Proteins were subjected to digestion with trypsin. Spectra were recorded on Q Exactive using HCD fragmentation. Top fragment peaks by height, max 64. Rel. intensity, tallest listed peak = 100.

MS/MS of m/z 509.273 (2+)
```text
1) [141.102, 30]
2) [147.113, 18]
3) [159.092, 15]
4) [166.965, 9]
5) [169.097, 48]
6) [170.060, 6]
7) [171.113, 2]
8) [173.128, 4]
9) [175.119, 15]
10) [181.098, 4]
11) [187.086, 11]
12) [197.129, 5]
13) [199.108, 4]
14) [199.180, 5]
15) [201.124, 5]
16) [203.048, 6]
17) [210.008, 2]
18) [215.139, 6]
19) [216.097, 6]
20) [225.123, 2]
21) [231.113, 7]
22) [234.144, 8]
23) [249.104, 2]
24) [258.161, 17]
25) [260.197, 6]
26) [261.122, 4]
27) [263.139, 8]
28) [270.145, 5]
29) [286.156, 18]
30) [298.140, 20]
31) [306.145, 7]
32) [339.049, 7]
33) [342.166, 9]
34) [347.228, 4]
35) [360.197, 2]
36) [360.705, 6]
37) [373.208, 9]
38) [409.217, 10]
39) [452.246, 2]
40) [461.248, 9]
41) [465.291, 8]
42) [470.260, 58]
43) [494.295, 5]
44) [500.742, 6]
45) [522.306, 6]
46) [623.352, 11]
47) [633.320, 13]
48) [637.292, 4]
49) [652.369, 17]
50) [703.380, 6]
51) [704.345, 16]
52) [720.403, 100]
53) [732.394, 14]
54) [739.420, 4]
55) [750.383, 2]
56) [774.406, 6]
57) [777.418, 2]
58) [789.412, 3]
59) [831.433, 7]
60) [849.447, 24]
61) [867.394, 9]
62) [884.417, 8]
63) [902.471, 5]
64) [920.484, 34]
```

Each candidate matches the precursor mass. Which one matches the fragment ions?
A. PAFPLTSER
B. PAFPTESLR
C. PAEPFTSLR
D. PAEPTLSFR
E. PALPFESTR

The answer is D, PAEPTLSFR. Matched ions (b and y): 4 for A, 4 for B, 8 for C, 10 for D and 4 for E.

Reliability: confident
Peaks accounted for: y(6) 720.403, b(2) 169.097, y(8) 920.484, a(2) 141.102, y(7) 849.447, b(3) 298.140, y(1) 175.119, y(5) 623.352, y(3) 409.217, y(7)-H2O 831.433, y(6)-NH3 703.380, y(4) 522.306, internal TL 215.139, y(6)++ 360.705, internal TL-H2O 197.129, internal LS 201.124, y(8)-H2O 902.471, a(3) 270.145, internal LS-CO 173.128, internal PT 199.108, internal PT-H2O 181.098, internal PT-CO 171.113